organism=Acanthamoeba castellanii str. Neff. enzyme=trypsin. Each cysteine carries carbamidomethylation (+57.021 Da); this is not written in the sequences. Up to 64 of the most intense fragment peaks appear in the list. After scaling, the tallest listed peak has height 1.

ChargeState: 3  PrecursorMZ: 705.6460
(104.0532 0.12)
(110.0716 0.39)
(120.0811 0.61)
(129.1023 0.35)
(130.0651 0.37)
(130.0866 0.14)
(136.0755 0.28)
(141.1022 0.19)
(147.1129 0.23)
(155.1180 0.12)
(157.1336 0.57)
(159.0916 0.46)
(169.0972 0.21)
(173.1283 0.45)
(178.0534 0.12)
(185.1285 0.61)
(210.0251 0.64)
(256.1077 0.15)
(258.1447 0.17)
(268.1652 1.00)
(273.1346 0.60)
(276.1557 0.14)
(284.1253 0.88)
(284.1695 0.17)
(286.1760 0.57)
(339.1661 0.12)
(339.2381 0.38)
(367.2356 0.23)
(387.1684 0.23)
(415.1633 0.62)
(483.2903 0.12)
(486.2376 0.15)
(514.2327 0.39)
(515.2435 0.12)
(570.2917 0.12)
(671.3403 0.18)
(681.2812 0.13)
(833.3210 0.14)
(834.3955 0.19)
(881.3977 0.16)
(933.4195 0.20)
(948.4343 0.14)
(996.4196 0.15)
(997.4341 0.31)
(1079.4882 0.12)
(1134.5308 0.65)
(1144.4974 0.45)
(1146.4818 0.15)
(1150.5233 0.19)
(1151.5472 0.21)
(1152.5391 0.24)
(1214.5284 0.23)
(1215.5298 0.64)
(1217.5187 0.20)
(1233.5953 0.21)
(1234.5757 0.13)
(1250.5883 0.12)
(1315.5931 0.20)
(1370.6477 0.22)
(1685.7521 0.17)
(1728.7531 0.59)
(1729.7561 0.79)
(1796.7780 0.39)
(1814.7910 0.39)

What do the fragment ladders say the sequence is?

With a charge of 3+, the precursor at m/z 705.6460 amounts to 2113.916 Da as a neutral molecule.

y ions in order from the C-terminus, measured from water plus a proton (19.018):
y1 147.1129: +128.0951 = K
y2 276.1557: +129.0428 = E
y4 570.2917: +294.1360 = perhaps F + F
y5 671.3403: +101.0486 = T
y6 834.3955: +163.0552 = Y
y7 948.4343: +114.0388 = N
y8 1134.5308: +186.0965 = W
y9 1233.5953: +99.0645 = V
y10 1370.6477: +137.0524 = H
y ion 1685.7521: +315.1044 = tentatively E + W, order unknown
y ion 1814.7910: +129.0389 = E
Interval from the last y ion to the full peptide (MH+): 300.13 = tentatively H + Y, or N + W, order unknown

So far the sequence reads (300.13 Da)E(315.1044 Da)HVWNYT(294.1360 Da)EK, with masses in place of the unread parts.

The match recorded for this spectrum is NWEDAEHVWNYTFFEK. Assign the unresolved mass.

300.13 = NW (calculated 300.122)
315.1044 = DAE (calculated 315.107)
294.1360 = FF (calculated 294.137)
Calculated mass 2113.917 Da; observed 2113.916 Da.

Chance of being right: 99%
Assignments:
Imm-H: 110.0716
Imm-F: 120.0811
y(1)-H2O: 129.1023
y(1)-NH3: 130.0866
Imm-Y: 136.0755
y(1): 147.1129
Imm-W: 159.0916
y(2)-H2O: 258.1447
a(2): 273.1346
y(2): 276.1557
y(4): 570.2917
y(5): 671.3403
y(6): 834.3955
y(7): 948.4343
y(8): 1134.5308
y(9): 1233.5953
y(10): 1370.6477
y(13): 1685.7521
y(14)-H2O: 1796.7780
y(14): 1814.7910